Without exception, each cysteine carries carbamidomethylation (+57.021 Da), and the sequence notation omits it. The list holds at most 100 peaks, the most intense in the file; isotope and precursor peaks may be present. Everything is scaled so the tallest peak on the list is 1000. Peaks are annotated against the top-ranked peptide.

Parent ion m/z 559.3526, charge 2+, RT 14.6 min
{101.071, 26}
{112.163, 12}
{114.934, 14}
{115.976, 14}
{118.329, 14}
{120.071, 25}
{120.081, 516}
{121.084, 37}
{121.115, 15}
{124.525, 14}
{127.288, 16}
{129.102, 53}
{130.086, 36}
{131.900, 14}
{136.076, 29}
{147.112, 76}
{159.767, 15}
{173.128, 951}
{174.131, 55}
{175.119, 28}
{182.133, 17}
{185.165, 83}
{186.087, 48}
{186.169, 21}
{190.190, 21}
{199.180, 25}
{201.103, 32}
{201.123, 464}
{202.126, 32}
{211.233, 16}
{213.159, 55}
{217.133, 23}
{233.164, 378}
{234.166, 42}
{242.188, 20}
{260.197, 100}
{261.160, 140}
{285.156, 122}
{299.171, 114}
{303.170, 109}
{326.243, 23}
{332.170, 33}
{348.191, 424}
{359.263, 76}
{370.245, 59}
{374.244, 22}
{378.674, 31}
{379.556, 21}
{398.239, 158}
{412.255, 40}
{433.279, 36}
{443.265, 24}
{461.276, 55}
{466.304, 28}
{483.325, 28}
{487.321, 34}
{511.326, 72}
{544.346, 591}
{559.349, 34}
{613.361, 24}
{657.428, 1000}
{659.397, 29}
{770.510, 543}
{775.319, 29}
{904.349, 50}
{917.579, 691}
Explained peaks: 147.112 y1 +K, 260.197 y2 +I, 359.263 y3 +V, 487.321 y4 +Q, 544.346 y5 +G, 657.428 y6 +L, 770.510 y7 +I, 917.579 y8 +F, 201.123 b2 +SL, 348.191 b3 +F, 461.276 b4 +I, 129.102 y1-H2O, 130.086 y1-NH3, 242.188 y2-H2O, 443.265 b4-H2O, 613.361 b6-H2O, 173.128 a2, 433.279 a4, 559.349 p++, 185.165 internal-VI-CO, 186.087 internal-GQ, 213.159 internal-VI, 233.164 internal-LF-CO, 261.160 internal-LF, 285.156 internal-GQV, 299.171 internal-LGQ, 374.244 internal-LFI, 398.239 internal-LGQV, 412.255 internal-ILGQ, 101.071 immonium Q, 120.081 immonium F, 121.084 immonium F M+1, 174.131 a2 M+1, 186.169 internal-VI-CO M+1, 202.126 b2 M+1, 234.166 internal-LF-CO M+1
Shortlist:
1. SLFILGQVIK 0.99
Modifications: none
Molecular formula: C54H92N12O13
Theoretical neutral mass: 1116.6907 Da
Matched intensity: 89%
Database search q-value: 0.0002
Order taken from the database: S1-L2

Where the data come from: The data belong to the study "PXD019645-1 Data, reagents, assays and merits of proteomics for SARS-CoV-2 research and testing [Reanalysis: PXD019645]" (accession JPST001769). The proteins were cleaved with trypsin. Instrument: Orbitrap Fusion Lumos.